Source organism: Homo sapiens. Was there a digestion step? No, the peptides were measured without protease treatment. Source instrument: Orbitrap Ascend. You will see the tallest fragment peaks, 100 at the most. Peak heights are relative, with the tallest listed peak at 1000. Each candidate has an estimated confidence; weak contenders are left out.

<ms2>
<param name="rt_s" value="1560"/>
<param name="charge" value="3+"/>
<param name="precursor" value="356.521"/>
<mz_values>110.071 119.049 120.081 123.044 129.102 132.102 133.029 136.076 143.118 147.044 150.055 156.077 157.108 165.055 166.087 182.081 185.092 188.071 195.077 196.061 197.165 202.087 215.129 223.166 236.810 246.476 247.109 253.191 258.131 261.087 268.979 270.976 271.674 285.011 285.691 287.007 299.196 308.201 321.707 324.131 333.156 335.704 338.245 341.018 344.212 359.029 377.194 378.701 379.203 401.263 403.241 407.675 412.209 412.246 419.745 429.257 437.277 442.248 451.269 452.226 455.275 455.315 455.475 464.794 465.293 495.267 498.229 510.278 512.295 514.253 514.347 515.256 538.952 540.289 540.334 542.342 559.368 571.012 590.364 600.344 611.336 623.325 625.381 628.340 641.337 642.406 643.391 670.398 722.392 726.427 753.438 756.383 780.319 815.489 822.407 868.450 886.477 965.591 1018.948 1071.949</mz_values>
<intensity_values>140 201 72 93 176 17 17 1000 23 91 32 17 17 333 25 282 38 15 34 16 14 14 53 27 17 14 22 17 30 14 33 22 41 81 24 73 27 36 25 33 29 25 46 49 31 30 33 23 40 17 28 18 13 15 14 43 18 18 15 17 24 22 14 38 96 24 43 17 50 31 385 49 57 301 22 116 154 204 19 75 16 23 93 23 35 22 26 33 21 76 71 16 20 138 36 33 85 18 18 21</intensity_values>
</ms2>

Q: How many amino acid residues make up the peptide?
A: The peptide has 9 residues.

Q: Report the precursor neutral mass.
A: In daltons, 1066.541, from (m/z − 1.00728) × 3.

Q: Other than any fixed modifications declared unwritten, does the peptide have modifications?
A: No modification to report.

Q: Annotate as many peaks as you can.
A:
mz,ion
182.081,y1
429.257,b4
215.129,b4++
542.342,b5
271.674,b5++
670.398,b6
335.704,b6++
886.477,b8
753.438,b7-H2O
401.263,a4
514.347,a5
642.406,a6
136.076,imm(Y)

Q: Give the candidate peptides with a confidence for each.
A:
  RKSGLQTDY - firm

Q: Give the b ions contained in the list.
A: b4, b5, b6 and b8.